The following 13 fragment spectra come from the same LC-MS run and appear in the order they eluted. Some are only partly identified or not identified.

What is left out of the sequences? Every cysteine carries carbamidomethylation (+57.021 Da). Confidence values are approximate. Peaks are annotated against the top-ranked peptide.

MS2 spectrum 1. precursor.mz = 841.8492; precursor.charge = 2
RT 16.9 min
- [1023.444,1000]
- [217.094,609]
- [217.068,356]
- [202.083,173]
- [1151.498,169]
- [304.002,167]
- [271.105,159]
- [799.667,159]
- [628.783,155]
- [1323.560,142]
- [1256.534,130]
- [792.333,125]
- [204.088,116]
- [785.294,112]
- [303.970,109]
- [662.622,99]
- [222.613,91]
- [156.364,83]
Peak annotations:
- 1023.444: y10+
- 1151.498: y12+ +GA
- 1323.560: y14+ +GD
- 202.083: b2+ +NS
- 271.105: b3-H2O+
Best candidate: NSSAGDGAPSSACASESK [low, 60%]; or none of these [low, 40%]

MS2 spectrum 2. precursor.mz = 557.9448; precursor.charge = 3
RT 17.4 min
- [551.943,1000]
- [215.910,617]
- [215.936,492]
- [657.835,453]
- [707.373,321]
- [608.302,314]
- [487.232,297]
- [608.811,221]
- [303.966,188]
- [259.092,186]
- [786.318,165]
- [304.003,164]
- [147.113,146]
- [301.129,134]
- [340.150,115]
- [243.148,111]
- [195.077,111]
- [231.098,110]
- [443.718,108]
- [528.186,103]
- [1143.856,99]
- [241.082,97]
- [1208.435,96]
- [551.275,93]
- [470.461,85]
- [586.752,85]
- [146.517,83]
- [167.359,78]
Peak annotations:
- 147.113: y1+ +K
- 487.232: y8++
- 551.275: y9++ +K
- 608.302: y10++ +N
- 657.835: y11++ +V
- 707.373: y12++ +V
- 259.092: b2+ +EE
- 241.082: b2-H2O+
- 340.150: b3-H2O+
- 231.098: a2+
- 551.943: prec-H2O+++
Best candidate: EEVVNKPDREEAEK [high, 90%]

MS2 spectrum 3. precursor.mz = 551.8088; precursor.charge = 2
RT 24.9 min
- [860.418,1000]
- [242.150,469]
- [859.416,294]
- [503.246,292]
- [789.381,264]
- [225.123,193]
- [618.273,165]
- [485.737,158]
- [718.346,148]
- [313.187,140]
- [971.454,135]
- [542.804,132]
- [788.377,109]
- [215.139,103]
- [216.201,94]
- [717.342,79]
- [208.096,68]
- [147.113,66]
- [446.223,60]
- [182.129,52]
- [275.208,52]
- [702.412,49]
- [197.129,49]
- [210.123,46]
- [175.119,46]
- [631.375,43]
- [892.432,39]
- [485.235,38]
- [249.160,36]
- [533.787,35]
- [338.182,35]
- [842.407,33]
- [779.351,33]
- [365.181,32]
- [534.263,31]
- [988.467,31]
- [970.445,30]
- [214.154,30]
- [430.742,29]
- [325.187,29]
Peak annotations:
- 147.113: y1+ +K
- 275.208: y2+ +K
- 631.375: y5+ +LQD
- 702.412: y6+ +A
- 430.742: y8++ +GT
- 225.123: b2-H2O+
- 215.139: a2+
- 542.804: prec-H2O++
Best candidate: ELGTALQDKK [high, 90%]
Probably co-isolated: LQAAVDGPSDK, charge 2, m/z 550.78; its peaks: b2+ 242.150, b3+ 313.187, y4+ 446.223, y5+ 503.246, y6+ 618.273, y7+ 717.342, y8+ 788.377, y9+ 859.416

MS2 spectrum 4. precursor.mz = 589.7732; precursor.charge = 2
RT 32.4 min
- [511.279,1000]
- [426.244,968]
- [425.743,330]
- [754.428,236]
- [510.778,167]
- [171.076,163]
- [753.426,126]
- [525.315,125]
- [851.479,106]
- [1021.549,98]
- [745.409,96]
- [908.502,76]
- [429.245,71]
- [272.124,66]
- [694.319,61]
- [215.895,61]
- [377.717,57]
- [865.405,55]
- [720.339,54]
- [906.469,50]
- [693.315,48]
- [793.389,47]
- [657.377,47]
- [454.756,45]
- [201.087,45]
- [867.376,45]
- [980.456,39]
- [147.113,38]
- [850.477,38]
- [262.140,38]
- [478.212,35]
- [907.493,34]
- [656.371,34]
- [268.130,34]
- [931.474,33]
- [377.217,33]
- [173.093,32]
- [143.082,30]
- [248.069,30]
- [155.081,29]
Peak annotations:
- 147.113: y1+ +K
- 745.409: y7+
- 931.474: y9+ +GE
- 248.069: b2+ +CS
Best candidate: CSGEPSISDVK [high, 90%]

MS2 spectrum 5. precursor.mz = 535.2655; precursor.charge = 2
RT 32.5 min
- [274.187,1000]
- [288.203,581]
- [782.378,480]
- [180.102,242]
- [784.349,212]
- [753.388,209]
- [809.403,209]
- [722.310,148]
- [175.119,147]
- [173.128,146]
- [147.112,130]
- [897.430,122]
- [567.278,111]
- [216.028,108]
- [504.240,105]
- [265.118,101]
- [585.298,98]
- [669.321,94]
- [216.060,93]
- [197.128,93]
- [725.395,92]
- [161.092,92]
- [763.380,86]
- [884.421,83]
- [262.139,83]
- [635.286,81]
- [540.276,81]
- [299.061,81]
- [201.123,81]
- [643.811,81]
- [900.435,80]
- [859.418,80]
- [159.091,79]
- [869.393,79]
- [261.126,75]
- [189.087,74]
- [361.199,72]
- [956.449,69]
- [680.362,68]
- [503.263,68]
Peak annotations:
- 147.112: y1+ +K
- 567.278: y4+ +YQE
- 680.362: y5+ +I
- 809.403: y6+ +E
- 956.449: y7+ +M(+15.99)
- 261.126: b2+ +LM(+15.99)
- 197.128: b2-CH4SO+
- 859.418: b7-CH4SO+
- 503.263: prec-CH4SO++
Best candidate: LM(+15.99)EIYQEK [high, 90%]

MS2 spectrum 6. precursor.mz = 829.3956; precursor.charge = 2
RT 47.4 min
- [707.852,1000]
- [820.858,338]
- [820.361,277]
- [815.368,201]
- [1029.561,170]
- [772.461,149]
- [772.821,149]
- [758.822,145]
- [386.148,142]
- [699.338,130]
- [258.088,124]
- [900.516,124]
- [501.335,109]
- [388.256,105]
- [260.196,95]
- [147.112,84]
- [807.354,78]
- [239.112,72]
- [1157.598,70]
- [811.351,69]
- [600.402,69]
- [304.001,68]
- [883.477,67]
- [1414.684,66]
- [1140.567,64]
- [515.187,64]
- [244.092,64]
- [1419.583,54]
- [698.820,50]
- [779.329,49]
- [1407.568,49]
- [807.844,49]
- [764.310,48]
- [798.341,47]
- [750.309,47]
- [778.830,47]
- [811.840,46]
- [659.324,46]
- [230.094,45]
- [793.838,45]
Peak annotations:
- 147.112: y1+ +K
- 260.196: y2+ +I
- 388.256: y3+ +Q
- 501.335: y4+ +I
- 600.402: y5+ +V
- 772.461: y7+ +GD
- 900.516: y8+ +Q
- 1029.561: y9+ +E
- 1157.598: y10+ +Q
- 659.324: y11++ +C
- 1414.684: y12+ +P
- 707.852: y12++
- 244.092: b2+ +EN
- 883.477: y8-NH3+
- 1140.567: y10-NH3+
- 699.338: y12-NH3++
- 230.094: int(PC-CO)
- 258.088: int(PC)
- 386.148: int(PCQ)
- 515.187: int(PCQE)
Best candidate: ENPCQEQGDVIQIK [very high, 99%]

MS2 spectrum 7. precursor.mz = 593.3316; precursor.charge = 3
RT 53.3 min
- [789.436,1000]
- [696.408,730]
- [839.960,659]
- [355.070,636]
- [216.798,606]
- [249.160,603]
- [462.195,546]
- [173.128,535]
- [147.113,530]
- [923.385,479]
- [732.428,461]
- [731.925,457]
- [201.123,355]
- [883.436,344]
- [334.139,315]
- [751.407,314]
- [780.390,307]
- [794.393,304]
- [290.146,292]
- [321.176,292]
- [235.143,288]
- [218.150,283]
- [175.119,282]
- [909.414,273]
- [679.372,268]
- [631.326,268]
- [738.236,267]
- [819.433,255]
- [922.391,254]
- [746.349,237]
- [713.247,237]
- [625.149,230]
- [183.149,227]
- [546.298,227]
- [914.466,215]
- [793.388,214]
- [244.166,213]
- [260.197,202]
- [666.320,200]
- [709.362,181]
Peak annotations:
- 147.113: y1+ +K
- 218.150: y2+ +A
- 696.408: y12++
- 731.925: y13++ +A
- 789.436: y14++ +D
- 839.960: y15++ +T
- 201.123: b2+ +VT
- 173.128: a2+
- 732.428: y13++ isotope
Best candidate: VTDAPIHITRDELVAK [high, 90%]

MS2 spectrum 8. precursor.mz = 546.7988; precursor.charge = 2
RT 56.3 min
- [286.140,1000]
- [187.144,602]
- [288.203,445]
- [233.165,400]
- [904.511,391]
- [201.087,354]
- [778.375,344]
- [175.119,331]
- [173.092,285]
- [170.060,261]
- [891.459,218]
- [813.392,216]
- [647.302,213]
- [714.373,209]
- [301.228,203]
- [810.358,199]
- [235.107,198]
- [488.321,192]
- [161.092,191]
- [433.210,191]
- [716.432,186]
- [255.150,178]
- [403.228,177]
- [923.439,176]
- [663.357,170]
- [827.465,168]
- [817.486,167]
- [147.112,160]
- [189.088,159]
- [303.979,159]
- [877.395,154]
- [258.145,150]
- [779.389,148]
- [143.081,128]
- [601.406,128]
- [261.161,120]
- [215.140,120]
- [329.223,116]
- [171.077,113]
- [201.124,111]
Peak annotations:
- 175.119: y1+ +R
- 288.203: y2+ +L
- 488.321: y4+ +SL
- 601.406: y5+ +I
- 716.432: y6+ +D
- 817.486: y7+ +T
- 904.511: y8+ +S
- 189.088: b2+ +ST
- 171.077: b2-H2O+
- 161.092: a2+
Best candidate: STSTDISLLR [very high, 99%]

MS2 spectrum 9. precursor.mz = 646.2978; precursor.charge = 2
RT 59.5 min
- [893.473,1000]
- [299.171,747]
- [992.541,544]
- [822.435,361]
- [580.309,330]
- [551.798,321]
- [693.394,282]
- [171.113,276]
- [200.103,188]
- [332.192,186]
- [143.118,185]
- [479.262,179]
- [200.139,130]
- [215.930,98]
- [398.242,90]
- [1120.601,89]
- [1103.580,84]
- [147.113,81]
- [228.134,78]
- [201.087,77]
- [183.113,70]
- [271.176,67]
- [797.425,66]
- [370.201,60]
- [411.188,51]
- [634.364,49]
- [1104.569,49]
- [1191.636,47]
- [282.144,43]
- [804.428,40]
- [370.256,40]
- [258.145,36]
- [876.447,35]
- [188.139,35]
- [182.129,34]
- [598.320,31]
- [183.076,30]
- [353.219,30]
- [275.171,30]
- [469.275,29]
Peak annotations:
- 147.113: y1+ +K
- 634.364: y5+
- 797.425: y6+ +Y
Best candidate: ESDYYNM(+15.99)LLK [high, 90%]
Probably co-isolated: VAQVAEITFGQK, charge 2, m/z 645.86; its peaks: b2+ 171.113, y2+ 275.171, b3+ 299.171, y3+ 332.192, b4+ 398.242, b5+ 469.275, y4+ 479.262, y5+ 580.309, b6+ 598.320, y6+ 693.394, y7+ 822.435, y8+ 893.473, y9+ 992.541, y10+ 1120.601, y11+ 1191.636

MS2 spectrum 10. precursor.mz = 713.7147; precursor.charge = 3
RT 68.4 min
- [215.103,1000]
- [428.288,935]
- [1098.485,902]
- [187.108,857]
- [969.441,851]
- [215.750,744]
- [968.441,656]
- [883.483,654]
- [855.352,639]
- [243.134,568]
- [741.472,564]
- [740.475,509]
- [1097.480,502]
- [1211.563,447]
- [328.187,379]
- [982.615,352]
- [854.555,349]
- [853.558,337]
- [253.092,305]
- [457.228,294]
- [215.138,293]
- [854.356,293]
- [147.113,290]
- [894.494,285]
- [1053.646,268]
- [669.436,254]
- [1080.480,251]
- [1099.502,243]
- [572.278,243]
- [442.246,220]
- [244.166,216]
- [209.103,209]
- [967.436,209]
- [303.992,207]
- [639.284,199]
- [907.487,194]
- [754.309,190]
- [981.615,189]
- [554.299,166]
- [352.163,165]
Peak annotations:
- 883.483: y8+
- 442.246: y8++
- 894.494: y15++
- 253.092: b2+ +DH
- 352.163: b3+ +V
Best candidate: DHVYLQLHHLPPAQLAMR [low, 60%]; or none of these [low, 40%]

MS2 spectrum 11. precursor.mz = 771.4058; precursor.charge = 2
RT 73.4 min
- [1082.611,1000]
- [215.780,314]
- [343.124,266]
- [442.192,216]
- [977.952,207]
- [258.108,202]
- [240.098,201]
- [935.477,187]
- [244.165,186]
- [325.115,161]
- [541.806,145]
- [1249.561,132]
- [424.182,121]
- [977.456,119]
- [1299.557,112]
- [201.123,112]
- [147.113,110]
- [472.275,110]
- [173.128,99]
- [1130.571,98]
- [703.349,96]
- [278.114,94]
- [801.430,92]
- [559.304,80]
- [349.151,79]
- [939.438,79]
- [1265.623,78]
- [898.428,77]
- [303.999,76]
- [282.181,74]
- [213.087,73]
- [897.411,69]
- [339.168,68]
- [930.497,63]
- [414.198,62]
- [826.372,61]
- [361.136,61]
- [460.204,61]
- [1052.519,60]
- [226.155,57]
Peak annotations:
- 147.113: y1+ +K
- 472.275: y4+ +PVE
- 559.304: y5+ +S
- 801.430: y7+ +LE
- 1082.611: y10+ +PAL
- 541.806: y10++
- 361.136: b4+
- 460.204: b5+ +V
- 343.124: b4-H2O+
- 442.192: b5-H2O+
- 1052.519: b11-H2O+
- 282.181: int(PAL)
Best candidate: DGSTVPALLESPVEK [high, 90%]

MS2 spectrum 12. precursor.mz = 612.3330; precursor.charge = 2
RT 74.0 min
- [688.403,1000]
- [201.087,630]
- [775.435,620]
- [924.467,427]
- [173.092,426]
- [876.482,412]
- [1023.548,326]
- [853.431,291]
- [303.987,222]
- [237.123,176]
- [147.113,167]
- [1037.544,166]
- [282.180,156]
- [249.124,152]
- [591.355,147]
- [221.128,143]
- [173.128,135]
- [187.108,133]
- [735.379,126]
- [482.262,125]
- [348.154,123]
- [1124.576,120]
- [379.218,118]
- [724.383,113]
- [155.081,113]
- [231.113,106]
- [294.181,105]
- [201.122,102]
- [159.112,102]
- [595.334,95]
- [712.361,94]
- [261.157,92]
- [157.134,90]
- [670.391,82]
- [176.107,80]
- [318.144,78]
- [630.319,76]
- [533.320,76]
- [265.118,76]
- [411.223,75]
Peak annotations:
- 147.113: y1+ +K
- 411.223: y3+ +TY
- 482.262: y4+ +A
- 595.334: y5+ +L
- 724.383: y6+ +E
- 853.431: y7+ +E
- 924.467: y8+ +A
- 1037.544: y9+ +L
- 1124.576: y10+ +S
- 187.108: b2+ +VS
- 282.180: b3-H2O+
- 159.112: a2+
Best candidate: VSLAEELATYK [very high, 99%]

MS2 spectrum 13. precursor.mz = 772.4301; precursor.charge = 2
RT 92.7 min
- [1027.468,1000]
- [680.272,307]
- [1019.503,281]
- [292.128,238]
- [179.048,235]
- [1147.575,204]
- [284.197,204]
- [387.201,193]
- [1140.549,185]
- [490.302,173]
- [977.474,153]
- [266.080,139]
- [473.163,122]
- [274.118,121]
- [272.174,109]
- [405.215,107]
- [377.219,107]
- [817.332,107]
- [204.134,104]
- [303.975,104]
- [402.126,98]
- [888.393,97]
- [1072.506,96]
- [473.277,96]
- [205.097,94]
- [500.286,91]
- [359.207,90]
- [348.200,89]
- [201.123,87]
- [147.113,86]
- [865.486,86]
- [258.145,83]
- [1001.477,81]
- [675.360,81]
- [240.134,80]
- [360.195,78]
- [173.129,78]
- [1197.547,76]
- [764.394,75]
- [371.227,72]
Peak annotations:
- 147.113: y1+ +K
- 204.134: y2+ +G
- 977.474: y9+
- 1147.575: y11+ +GL
- 284.197: b3+ +LGL
Best candidate: LGLLGLSNCLAVEGK [high, 90%]
Probably co-isolated: FGSLLPIHPVMSSC, charge 2, m/z 772.89; its peaks: y1+ 179.048, b2+ 205.097, y2+ 266.080, b3+ 292.128, b4+ 405.215, y6+ 680.272, y7+ 817.332, y9+ 1027.468, y10+ 1140.549

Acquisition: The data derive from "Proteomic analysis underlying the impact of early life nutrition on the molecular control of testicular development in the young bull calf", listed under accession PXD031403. The specimen is from Bos taurus. Conditions of this sample: material: testes parenchyma. enzyme=trypsin. Measured on Q Exactive (HCD).